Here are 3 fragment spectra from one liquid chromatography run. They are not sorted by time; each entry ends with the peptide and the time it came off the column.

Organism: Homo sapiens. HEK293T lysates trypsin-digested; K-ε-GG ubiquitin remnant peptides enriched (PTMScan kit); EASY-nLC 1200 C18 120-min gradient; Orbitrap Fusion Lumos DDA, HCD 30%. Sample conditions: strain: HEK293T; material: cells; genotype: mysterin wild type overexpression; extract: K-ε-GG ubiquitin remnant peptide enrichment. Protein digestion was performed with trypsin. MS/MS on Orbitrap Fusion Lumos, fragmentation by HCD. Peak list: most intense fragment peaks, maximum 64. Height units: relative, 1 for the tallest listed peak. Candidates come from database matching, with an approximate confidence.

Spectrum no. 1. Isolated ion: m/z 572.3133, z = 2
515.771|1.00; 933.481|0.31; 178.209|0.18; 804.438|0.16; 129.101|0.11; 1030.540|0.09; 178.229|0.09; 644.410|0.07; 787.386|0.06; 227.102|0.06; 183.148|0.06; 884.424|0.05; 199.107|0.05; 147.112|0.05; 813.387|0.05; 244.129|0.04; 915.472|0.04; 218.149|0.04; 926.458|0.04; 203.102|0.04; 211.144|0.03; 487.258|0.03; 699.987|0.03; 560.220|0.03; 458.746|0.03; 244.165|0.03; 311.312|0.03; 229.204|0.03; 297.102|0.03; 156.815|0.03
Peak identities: 147.11: y1, 218.15: y2, 644.41: y5, 804.44: y6, 933.48: y7, 1030.54: y8, 515.77: y8++, 211.14: b2, 813.39: b6, 926.46: b7, 129.10: y1-H2O, 915.47: y7-H2O, 183.15: a2, 199.11: internal PE-CO, 227.10: internal PE
Peptide call: LPEC[+57.0215]AK[+114.0429]LAK (0.99)
RT (min): 41.2

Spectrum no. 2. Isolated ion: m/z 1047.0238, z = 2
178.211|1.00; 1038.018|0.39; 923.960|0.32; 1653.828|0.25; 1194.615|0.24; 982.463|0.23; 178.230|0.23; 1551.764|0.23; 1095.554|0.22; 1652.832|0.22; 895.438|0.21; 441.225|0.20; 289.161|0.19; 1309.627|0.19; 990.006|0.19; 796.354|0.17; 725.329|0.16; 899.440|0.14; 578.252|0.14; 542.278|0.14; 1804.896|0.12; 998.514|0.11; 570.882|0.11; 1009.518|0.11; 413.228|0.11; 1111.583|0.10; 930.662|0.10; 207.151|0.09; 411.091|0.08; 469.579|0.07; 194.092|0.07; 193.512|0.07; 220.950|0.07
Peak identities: 289.16: y2, 578.25: y5, 725.33: y6, 796.35: y7, 895.44: y8, 982.46: y9, 1095.55: y10, 1194.62: y11, 1309.63: y12, 1551.76: y13, 1652.83: y14, 923.96: y16++, 441.23: b4, 542.28: b5, 899.44: b7, 998.51: b8, 1111.58: b9, 1804.90: b16, 413.23: a4, 1038.02: precursor-H2O++, 1653.83: y14 isotope
Peptide call: FVGHTK[+114.0429]DVLSVAFSSDNR (0.99)
RT (min): 64.3

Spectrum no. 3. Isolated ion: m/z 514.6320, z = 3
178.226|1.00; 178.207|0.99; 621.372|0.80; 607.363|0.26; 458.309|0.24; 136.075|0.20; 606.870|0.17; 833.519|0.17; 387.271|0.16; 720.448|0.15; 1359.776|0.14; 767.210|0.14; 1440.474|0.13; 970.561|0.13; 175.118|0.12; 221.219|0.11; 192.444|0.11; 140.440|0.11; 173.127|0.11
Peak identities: 175.12: y1, 387.27: y3, 458.31: y4, 621.37: y5, 720.45: y6, 833.52: y7, 606.87: y9++, 136.08: immonium Y
Peptide call: [+42.0106]-SSIK[+114.0429]HLVYAVIR (0.99)
RT (min): 82.4